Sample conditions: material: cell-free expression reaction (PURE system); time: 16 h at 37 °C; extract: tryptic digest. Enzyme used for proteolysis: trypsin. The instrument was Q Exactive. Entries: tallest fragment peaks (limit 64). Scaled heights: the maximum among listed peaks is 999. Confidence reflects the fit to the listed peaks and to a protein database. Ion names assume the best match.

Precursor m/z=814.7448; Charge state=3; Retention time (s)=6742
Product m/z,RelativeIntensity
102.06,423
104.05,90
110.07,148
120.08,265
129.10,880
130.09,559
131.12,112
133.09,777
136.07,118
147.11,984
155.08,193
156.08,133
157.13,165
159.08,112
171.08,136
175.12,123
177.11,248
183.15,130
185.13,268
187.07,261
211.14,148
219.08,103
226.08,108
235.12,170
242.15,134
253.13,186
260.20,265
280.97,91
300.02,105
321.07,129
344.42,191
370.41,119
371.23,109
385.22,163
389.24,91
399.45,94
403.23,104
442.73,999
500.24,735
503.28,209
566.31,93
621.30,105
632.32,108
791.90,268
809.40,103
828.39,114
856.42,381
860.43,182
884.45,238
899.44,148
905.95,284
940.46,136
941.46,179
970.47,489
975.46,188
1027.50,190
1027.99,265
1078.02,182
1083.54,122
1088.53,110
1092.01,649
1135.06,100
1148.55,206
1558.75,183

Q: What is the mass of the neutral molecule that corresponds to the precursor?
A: 2441.213 Da, the result of (m/z minus 1.00728) times 3.

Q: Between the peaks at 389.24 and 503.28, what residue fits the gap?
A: Peak-to-peak difference 114.04; matches asparagine (N), residue mass 114.04.

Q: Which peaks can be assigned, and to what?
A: 102.06: immonium E | 104.05: immonium M | 129.10: y1-18 | 130.09: y1-17 | 147.11: y1 | 260.20: y2 | 371.23: y3-18 | 389.24: y3 | 442.73: b7^2 | 500.24: b4 | 503.28: y4 | 621.30: b10^2 | 632.32: y5 | 791.90: b13^2 | 828.39: y14-18^2 | 856.42: b14^2 | 860.43: y7 | 884.45: b7 | 905.95: b15^2 | 970.47: b16^2 | 975.46: y8 | 1027.50: b17^2 | 1027.99: b17^2 13C | 1088.53: y9 | 1092.01: b18^2 | 1148.55: b19^2 | 1558.75: y13

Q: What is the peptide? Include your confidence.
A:
* LDRDIRDPMELLDEVENELK: 99%

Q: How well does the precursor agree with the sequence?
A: The computed m/z is 814.7442; the error is therefore +0.7 ppm.

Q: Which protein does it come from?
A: Peptide chain release factor 3 (prfC, P0A7I6, Escherichia coli), residues 144 to 163.

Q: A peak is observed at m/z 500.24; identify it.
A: The ion b4 accounts for m/z 500.24: the first 4 residues (LDRD), charge 1+.

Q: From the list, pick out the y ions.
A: y1, y2, y3, y4, y5, y7, y8, y9 and y13.